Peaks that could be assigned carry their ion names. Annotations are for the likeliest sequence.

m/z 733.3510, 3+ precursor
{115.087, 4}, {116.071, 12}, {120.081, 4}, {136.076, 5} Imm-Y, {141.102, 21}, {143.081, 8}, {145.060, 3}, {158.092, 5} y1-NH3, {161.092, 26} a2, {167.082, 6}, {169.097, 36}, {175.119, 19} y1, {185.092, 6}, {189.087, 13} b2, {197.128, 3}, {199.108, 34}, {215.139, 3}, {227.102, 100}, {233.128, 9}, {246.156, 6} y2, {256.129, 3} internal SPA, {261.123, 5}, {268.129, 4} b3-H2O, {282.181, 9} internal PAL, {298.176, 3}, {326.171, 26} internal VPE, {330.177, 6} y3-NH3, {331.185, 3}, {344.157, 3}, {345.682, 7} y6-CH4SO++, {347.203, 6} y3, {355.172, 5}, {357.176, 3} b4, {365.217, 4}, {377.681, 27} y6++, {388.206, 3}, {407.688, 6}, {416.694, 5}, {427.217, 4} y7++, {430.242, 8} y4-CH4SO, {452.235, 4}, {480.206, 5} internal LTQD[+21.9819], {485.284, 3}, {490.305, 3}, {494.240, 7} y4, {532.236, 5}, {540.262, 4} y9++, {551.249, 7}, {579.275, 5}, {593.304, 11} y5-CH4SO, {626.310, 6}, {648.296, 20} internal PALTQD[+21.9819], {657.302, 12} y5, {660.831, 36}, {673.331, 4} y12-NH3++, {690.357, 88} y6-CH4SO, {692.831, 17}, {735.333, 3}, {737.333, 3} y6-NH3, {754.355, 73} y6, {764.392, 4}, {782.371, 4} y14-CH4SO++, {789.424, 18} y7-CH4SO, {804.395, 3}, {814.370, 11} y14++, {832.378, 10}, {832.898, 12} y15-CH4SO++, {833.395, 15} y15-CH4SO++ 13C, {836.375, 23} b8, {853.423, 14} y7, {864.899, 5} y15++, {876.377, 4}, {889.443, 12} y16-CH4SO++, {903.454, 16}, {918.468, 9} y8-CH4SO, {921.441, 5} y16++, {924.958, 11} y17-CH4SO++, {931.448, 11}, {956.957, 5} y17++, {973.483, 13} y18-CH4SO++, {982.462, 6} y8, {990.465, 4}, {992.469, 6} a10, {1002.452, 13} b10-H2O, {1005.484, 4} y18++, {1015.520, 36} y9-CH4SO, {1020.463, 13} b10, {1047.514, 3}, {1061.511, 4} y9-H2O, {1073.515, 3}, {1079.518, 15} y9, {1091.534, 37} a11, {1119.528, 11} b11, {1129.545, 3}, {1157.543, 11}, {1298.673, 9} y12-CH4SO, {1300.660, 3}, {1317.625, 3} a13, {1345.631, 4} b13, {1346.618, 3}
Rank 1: TSPALTQDPSVPEVPYM[+15.9949]TAR plus a sodium ion in place of a proton (+21.982 Da), site not determined
Probability: 90%
Measured neutral mass: 2197.031 Da

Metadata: Source species: Arabidopsis thaliana. Bead-bound IP proteins denatured in GdmCl, filter-aided (10 kDa) trypsin digestion, C18 StageTip desalting; nano-LC C18 90 min gradient on Q Exactive Plus, top-20 DDA HCD. Sample details: genotype: FER-GFP transgenic; treatment: FER-GFP pull-down. The proteins underwent trypsin digestion. These are HCD spectra acquired on Q Exactive Plus.